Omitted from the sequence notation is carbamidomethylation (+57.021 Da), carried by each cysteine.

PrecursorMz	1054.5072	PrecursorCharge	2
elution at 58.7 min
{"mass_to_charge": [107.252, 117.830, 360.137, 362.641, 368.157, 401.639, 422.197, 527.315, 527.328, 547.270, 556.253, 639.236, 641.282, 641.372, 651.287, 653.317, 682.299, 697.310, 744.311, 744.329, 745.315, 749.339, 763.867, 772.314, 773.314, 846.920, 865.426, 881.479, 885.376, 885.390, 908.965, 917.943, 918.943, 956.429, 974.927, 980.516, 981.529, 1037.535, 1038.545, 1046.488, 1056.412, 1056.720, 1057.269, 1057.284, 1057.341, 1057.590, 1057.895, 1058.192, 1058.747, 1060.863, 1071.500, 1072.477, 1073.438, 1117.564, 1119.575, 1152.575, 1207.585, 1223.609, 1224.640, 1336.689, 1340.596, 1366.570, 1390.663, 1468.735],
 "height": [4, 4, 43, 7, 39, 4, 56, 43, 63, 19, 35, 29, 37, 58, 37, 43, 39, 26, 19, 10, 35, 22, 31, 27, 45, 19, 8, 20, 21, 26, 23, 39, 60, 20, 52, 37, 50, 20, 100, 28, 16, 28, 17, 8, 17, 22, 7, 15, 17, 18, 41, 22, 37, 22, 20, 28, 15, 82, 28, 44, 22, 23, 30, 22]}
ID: CIFYGMIADGTHTNPAALR (prob. 0.99)
Elemental formula: C92H142N26O27S2
Calculated monoisotopic mass: 2106.9979 Da
Mass error: +0.9 ppm
Explained intensity: 30%
Cleavages seen: 10 of 18
Assignments:
1223.609  y12
527.328  y5
641.372  y6
1336.689  y13
368.157  internal-FYG
917.943  y17 2+
641.282  b5
980.516  y9
1152.575  y11
772.314  b6
885.390  b7
1366.570  b12
1037.535  y10
956.429  b8
744.311  a6

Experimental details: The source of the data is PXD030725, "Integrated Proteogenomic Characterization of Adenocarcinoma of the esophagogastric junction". The sample material stems from Homo sapiens. The sample: material: esophagogastric junction tissue. Digestion of the proteins employed trypsin. Recorded on autoflex.